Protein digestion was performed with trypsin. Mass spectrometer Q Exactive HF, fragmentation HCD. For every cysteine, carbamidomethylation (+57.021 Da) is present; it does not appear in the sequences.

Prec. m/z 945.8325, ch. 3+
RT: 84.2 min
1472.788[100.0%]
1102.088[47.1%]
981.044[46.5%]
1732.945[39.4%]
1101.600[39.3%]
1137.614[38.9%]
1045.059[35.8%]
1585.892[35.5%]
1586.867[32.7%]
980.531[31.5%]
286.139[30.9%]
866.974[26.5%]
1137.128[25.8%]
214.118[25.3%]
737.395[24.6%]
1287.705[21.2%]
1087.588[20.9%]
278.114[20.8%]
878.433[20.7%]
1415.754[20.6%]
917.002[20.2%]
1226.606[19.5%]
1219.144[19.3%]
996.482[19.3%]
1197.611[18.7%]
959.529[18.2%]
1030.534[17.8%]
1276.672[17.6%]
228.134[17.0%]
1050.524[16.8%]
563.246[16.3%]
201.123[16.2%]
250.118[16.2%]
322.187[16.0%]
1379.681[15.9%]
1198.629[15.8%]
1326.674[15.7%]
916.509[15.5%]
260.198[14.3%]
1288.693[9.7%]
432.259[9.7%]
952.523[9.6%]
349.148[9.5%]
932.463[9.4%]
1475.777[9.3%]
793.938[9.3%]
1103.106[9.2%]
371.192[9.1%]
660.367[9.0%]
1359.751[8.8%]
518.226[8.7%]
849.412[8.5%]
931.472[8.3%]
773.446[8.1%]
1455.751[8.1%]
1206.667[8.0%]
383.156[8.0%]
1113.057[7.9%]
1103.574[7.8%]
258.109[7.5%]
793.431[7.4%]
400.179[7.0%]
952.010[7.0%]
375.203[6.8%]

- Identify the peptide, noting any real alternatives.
  GEVNYALEGAVFIGGASIQWLRDELK (0.99)

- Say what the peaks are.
  1472.788 y13; 1732.945 y15; 1101.600 y20++; 1045.059 y19++; 1585.892 y14; 980.531 y18++; 286.139 b3; 866.974 y15++; 1137.128 y21++; 214.118 int. VN; 1287.705 y10; 1087.588 y8; 278.114 int. NY; 1415.754 y12; 959.529 y7; 228.134 int. GAV; 563.246 b5; 201.123 int. SI; 250.118 int. NY-CO; 916.509 y16++; 260.198 y2; 349.148 int. NYA; 793.938 y14++ isotope; 371.192 int. ALEG; 660.367 y5; 773.446 y6; 1455.751 y13-NH3; 383.156 b4-NH3; 258.109 int. EGA; 793.431 y14++; 400.179 b4; 952.010 y17++; 375.203 int. GAVF

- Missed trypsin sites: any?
  1 left uncut: after R22.